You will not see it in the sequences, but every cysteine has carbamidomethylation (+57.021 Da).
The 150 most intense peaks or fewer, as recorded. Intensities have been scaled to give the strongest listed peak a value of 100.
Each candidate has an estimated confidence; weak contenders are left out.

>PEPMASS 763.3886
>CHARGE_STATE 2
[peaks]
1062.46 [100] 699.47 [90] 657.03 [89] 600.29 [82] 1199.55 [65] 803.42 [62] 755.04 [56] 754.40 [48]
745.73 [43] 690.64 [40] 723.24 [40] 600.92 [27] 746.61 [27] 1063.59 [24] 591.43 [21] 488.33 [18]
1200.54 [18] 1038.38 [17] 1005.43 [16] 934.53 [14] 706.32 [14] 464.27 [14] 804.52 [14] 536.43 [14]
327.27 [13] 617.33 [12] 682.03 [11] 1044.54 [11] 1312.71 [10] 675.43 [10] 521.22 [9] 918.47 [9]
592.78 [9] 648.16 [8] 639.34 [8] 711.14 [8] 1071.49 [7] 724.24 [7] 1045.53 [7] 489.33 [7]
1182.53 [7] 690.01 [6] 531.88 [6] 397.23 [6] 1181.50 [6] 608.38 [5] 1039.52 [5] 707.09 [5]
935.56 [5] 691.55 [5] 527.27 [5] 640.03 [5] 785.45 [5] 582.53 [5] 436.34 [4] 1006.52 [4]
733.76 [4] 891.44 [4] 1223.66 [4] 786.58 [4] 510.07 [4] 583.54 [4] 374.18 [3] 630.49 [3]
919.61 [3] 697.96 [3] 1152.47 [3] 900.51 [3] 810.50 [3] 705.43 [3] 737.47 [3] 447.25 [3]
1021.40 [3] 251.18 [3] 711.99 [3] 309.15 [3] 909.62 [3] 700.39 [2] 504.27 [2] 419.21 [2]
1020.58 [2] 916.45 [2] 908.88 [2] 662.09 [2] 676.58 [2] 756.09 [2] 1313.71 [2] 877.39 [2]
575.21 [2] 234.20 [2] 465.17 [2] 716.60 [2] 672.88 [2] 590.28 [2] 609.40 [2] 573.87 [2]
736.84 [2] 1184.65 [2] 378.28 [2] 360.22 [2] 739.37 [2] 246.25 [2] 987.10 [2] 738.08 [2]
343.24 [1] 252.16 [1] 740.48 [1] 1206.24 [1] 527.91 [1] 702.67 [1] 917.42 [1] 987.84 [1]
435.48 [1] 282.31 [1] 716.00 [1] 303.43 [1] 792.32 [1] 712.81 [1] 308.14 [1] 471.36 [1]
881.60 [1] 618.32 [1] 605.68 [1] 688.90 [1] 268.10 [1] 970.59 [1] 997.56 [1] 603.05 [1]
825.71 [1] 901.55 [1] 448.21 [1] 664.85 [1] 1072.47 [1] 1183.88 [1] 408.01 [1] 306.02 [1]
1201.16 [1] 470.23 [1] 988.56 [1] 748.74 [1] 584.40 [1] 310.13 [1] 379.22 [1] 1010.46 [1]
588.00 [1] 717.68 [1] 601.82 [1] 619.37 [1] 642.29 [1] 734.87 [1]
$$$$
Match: NVIHGSDSVENARK - 99%
Modifications: none
Molecular formula: C62H104N22O23
Precursor error: -1.2 ppm
Backbone bonds with an ion: 12 of 13
Protein match: Nucleoside diphosphate kinase (Os10g0563700, A3C7D3)
Protein positions: 114-127
Fragment annotation:
309.15  b3-H2O
327.27  b3
374.18  y3
436.34  a4
447.25  b4-NH3
464.27  b4
465.17  b4 13C
488.33  y4
489.33  y4 13C
504.27  b5-NH3
521.22  b5
591.43  y11-H2O++ or b6-NH3
600.29  y11++ or y5-NH3
608.38  b6
609.40  b6 13C
617.33  y5
618.32  y5 13C
657.03  y12++
690.64  b13++
706.32  b7-NH3 or y13++
723.24  b7
724.24  b7 13C
754.40  precursor-H2O++
785.45  y7-H2O
803.42  y7
804.52  y7 13C
810.50  b8
891.44  b9-H2O
900.51  y8-H2O
901.55  y8-H2O 13C
918.47  y8
919.61  y8 13C
1005.43  y9
1006.52  y9 13C
1021.40  b10-NH3
1038.38  b10
1039.52  b10 13C
1044.54  y10-H2O
1062.46  y10
1063.59  y10 13C
1152.47  b11
1181.50  y11-H2O
1182.53  y11-NH3
1199.55  y11
1200.54  y11 13C
1223.66  b12
1312.71  y12
1313.71  y12 13C

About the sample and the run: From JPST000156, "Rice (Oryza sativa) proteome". Source species: Oryza sativa. Digestion protease: trypsin. The spectra were recorded on LTQ Orbitrap. Fragment tolerance: 0.5 m/z.